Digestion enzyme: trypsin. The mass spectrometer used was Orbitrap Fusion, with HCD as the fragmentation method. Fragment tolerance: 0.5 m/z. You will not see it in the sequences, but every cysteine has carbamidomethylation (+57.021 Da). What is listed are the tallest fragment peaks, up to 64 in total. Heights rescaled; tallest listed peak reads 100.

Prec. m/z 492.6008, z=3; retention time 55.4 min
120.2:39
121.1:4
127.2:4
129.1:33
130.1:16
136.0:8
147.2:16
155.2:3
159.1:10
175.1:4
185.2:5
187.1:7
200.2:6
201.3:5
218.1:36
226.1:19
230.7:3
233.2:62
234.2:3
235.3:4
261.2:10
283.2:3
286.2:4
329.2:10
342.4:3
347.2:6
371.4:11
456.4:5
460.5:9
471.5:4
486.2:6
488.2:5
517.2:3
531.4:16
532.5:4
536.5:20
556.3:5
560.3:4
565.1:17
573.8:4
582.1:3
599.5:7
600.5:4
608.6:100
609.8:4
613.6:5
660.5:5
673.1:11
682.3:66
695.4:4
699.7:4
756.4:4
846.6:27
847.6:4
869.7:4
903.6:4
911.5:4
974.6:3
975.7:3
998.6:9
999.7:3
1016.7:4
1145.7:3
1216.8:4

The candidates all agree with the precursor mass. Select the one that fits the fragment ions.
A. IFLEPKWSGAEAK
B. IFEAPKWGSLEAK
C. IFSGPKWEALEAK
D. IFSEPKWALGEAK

IFSGPKWEALEAK (C).

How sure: 99%
Labelled peaks:
147.2 y(1)
218.1 y(2)
347.2 y(3)
460.5 y(4)
230.7 y(4) 2+
531.4 y(5)
660.5 y(6)
846.6 y(7)
974.6 y(8)
536.5 y(9) 2+
565.1 y(10) 2+
608.6 y(11) 2+
682.3 y(12) 2+
261.2 b(2)
1016.7 b(9)
129.1 y(1)-H2O
200.2 y(2)-H2O
329.2 y(3)-H2O
673.1 y(12)-H2O 2+
998.6 b(9)-H2O
233.2 a(2)
120.2 immonium F
159.1 immonium W
532.5 y(5) isotope
847.6 y(7) isotope
999.7 b(9)-H2O isotope